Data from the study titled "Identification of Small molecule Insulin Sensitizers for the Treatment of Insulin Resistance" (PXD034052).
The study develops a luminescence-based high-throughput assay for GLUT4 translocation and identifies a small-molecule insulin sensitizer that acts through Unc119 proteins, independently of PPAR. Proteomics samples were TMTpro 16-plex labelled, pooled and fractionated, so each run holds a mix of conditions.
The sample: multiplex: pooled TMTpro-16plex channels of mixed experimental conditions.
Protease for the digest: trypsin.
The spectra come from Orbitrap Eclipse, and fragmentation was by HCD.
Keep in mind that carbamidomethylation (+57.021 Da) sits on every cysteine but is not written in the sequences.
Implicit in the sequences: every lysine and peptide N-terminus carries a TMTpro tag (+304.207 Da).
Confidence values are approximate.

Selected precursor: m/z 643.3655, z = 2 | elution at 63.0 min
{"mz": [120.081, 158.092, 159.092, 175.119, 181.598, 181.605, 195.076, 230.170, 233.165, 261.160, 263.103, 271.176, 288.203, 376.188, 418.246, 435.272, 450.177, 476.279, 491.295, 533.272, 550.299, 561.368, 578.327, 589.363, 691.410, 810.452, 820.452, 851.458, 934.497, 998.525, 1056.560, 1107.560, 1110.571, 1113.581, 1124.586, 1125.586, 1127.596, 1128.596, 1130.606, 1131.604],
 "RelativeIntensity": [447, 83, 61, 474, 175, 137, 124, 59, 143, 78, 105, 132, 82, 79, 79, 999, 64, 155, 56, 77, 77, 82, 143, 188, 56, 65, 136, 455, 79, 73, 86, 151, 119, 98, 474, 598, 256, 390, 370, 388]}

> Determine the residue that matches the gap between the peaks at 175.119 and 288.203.
The match is leucine or isoleucine (L/I): gap 113.084, residue mass 113.084.

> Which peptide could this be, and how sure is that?
GNLFDFLR, 99%

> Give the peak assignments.
175.119: y1; 288.203: y2; 435.272: y3; 550.299: y4; 810.452: y6; 476.279: b2; 589.363: b3; 851.458: b5; 998.525: b6; 158.092: y1-NH3; 271.176: y2-NH3; 418.246: y3-NH3; 533.272: y4-NH3; 561.368: a3; 233.165: internal LF-CO; 261.160: internal LF; 263.103: internal FD; 376.188: internal LFD; 120.081: immonium F